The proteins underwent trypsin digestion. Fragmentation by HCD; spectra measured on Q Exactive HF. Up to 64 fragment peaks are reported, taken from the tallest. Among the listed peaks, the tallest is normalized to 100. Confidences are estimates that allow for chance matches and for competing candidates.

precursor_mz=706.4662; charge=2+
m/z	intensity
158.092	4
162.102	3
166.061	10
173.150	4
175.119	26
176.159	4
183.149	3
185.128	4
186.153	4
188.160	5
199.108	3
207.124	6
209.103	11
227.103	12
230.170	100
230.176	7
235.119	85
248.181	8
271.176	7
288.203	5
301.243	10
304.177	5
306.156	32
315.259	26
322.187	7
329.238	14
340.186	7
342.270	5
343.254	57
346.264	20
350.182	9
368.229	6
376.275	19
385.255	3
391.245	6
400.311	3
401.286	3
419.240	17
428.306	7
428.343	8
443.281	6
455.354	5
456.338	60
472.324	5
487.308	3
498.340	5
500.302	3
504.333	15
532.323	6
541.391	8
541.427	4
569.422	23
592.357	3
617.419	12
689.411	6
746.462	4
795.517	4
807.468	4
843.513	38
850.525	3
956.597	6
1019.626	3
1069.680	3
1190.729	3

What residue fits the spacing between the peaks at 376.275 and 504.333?
They sit 128.058 apart, and that matches glutamine (Q) (residue mass 128.059).

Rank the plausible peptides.
[TMT6plex]-IIIPEIQK[TMT6plex], 99%

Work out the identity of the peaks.
376.28 [y1], 504.33 [y2], 617.42 [y3], 746.46 [y4], 843.51 [y5], 956.60 [y6], 1069.68 [y7], 343.25 [b1], 456.34 [b2], 569.42 [b3], 795.52 [b5], 487.31 [y2-NH3], 1019.63 [b7-NH3], 315.26 [a1], 428.34 [a2], 541.43 [a3], 340.19 [internal IPE], 230.17 [tag ion]

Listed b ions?
b1, b2, b3 and b5.

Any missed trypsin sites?
No.

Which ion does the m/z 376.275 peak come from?
m/z 376.275 represents y1, namely the last residue (K), charge 1+.

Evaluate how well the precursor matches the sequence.
Error -2.6 ppm vs. calculated m/z 706.4681.